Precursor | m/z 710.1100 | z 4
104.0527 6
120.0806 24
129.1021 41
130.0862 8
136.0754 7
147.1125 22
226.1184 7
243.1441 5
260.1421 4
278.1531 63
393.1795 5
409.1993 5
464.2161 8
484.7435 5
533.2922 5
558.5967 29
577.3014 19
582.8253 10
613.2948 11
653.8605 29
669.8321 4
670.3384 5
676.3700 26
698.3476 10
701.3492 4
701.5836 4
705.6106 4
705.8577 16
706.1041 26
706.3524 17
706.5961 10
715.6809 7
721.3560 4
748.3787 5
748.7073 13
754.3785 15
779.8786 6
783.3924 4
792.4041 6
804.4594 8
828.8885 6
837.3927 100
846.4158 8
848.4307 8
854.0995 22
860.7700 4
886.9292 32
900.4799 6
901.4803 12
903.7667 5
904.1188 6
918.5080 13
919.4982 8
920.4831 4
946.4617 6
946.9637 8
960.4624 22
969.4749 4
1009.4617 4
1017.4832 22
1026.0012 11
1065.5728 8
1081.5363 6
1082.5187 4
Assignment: FRGRENAHQELGYDVFNKVIADMK [99%]
Theoretical neutral mass: 2836.4079 Da
Explained intensity: 79%
Backbone bonds with an ion: 15 of 23
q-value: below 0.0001
Source protein: Translation initiation factor IF-3 (infC, B2UMJ5)
Location: 136-159
Organism: Akkermansia muciniphila
Identified fragments: 104.05 is Imm-M, 120.08 is Imm-F, 129.10 is y1-H2O, 130.09 is y1-NH3, 136.08 is Imm-Y, 147.11 is y1, 243.14 is int. NK, 260.14 is y2-H2O, 278.15 is y2, 393.18 is y3, 409.20 is b10^3, 464.22 is y4, 484.74 is b8^2, 533.29 is y9^2, 558.60 is b14^3, 577.30 is y5, 582.83 is y10^2, 613.29 is b10^2, 669.83 is b11^2, 670.34 is b11^2+i, 676.37 is y6, 698.35 is b12^2, 705.61 is p-H2O^4, 705.86 is p-NH3^4, 706.10 is p-NH3^4+i, 706.35 is p-NH3^4+2i, 721.36 is b18^3, 754.38 is b19^3, 779.88 is b13^2, 804.46 is y7, 837.39 is b14^2, 854.10 is b22^3, 886.93 is b15^2, 901.48 is y8-NH3, 918.51 is y8, 960.46 is b16^2, 1017.48 is b17^2, 1065.57 is y9, 1081.54 is b18^2

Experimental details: organism=Akkermansia muciniphila ATCC BAA-835. Sample conditions: strain: MucT (ATCC BAA-835); material: cells; medium: basal medium; treatment: vehicle control; time: 21 h. The protease used was trypsin. These are HCD spectra acquired on Orbitrap Exploris 480.